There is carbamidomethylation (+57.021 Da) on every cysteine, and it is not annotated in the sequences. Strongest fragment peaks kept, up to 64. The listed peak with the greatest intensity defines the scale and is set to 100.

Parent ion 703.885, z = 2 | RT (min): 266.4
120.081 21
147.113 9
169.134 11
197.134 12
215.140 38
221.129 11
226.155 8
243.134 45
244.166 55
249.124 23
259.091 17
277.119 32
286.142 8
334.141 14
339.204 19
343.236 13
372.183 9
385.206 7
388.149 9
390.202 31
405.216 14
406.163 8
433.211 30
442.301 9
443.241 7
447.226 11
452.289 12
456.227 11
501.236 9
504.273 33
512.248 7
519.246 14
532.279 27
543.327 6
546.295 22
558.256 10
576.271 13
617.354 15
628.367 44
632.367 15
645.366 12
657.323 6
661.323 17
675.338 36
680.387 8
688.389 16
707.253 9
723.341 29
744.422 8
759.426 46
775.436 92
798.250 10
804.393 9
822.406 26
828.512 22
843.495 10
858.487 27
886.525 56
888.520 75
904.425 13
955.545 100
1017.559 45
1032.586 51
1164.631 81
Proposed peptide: IEFELFADVVPK
Match probability: 99%
Alternatives: n/a
Modified residues: none
Calculated mass: 1405.7493 Da
Intensity explained: 45%
Bond coverage: 9 of 11
Protein: peptidylprolyl isomerase (BN1205_043590, B9Q019)
Position in protein: 196-207
Organism: Toxoplasma gondii
Precursor neutral mass: 1405.755 Da
Order taken from the database: I1-E2, A7-D8
Fragment assignments: 120.081 = imm(F), 147.113 = y1, 215.140 = a2, 226.155 = y2-H2O, 243.134 = b2, 244.166 = y2, 286.142 = int. ADV, 334.141 = int. FAD, 343.236 = y3, 385.206 = int. ADVV, 388.149 = int. EFE-H2O, 390.202 = b3, 406.163 = int. EFE, 433.211 = int. FADV, 442.301 = y4, 447.226 = int. LFAD, 501.236 = b4-H2O, 519.246 = b4, 628.367 = y6, 775.436 = y7, 888.520 = y8, 1017.559 = y9, 1164.631 = y10

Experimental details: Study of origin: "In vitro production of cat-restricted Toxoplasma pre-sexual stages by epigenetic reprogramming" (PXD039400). Species listed for the study: Homo sapiens and Toxoplasma gondii RH. Sample conditions: strain: RH AP2XII-1 mAID / AP2XI-2 mAID; material: infected human foreskin fibroblast cells; genotype: AP2XII-1 and AP2XI-2 conditional double knockdown (auxin-inducible degron); treatment: indole-3-acetic acid (AP2 depletion); time: 48 h; medium: DMEM with 10% fetal bovine serum. Digestion: trypsin. Acquisition was done on Q Exactive HF.